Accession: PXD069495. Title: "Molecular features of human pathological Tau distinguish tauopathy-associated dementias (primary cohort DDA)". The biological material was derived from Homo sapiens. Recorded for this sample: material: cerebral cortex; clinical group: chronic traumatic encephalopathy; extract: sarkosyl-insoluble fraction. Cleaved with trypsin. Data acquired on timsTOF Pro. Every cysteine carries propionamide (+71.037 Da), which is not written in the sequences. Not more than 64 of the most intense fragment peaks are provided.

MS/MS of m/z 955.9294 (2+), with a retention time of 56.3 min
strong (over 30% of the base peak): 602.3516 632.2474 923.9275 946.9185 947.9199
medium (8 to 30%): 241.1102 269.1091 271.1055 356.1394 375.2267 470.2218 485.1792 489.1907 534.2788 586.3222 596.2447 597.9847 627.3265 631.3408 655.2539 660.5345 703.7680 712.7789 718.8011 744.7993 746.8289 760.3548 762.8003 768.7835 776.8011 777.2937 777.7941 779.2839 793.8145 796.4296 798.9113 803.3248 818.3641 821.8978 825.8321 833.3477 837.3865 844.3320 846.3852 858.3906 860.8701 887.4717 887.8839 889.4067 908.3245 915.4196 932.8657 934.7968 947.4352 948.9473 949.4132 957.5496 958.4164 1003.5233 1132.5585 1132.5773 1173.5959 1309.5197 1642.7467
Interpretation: HMSEFM[Oxidation]ECNLNELVK, probability 99%
Formula: C80H127N21O27S3; Calculated monoisotopic mass: 1909.8372 Da; Matched intensity: 44%; Cleavages seen: 9 of 14; From protein: Proteasome subunit alpha type-1 (PSMA1, P25786); Protein's organism: Homo sapiens; Precursor neutral mass: 1909.844 Da; Order taken from the database: H1-M2, C8-L10, N11-E12, V14-K15
Annotation: parent-CH4SO++ at 923.93, parent-H2O++ at 946.92, b_5 at 632.25, y_5 at 602.35, b_4 at 485.18, b_10++ at 655.25, b_7 at 908.32, b_6 at 779.28, y_8 at 1003.52, b_7-CH4SO at 844.33, b_2 at 269.11, y_13 at 1642.75, b_13++ at 833.35, b_12++ at 776.80, b_3 at 356.14, b_11-NH3++ at 703.77, a_2 at 241.11, b_10 at 1309.52, y_9 at 1132.56